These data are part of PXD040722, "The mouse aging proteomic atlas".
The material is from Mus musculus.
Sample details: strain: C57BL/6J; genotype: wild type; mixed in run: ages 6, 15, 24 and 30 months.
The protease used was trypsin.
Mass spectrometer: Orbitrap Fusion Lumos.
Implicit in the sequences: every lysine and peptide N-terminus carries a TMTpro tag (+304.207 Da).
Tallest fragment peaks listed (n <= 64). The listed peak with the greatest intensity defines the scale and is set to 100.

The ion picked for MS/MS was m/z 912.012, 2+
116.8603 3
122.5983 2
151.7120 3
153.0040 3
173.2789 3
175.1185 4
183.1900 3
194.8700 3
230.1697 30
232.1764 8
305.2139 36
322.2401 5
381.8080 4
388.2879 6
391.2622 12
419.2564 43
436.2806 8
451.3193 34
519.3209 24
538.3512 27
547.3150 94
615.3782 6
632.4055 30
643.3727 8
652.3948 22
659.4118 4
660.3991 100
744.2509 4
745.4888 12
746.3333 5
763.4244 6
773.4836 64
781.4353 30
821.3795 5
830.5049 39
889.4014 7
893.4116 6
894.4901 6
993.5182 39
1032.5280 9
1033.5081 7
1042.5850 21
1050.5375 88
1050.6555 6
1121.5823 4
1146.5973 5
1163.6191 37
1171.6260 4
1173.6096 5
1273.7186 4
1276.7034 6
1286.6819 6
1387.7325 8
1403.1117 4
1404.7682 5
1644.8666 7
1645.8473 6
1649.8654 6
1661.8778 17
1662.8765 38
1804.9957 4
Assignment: NQLLGPDENSK [near certain, 99%]
Molecular formula: C66[13C]14H133N17[15N]4O26
Monoisotopic mass: 1822.0082 Da
Backbone bonds with an ion: 9 of 10
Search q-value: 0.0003
Source protein: Tyrosine-protein phosphatase non-receptor type 6 (Ptpn6, P29351)
Neutral mass: 1822.009 Da
Order not shown by the fragments: P6-D7
Peak labels: 660.3991 = b_3; 547.3150 = b_2; 1050.5375 = y_7; 773.4836 = b_4; 419.2564 = b_1; 830.5049 = b_5; 993.5182 = y_6; 1163.6191 = y_8; 305.2139 = tag ion; 451.3193 = y_1; 781.4353 = y_4; 632.4055 = a_3; 538.3512 = y_2; 519.3209 = a_2; 652.3948 = y_3; 1042.5850 = b_7; 391.2622 = a_1; 745.4888 = a_4; 1032.5280 = y_7-H2O; 643.3727 = b_3-NH3; 1387.7325 = y_10-NH3; 1033.5081 = y_7-NH3; 763.4244 = y_4-H2O; 1276.7034 = y_9; 1404.7682 = y_10; 1146.5973 = y_8-NH3; 1171.6260 = b_8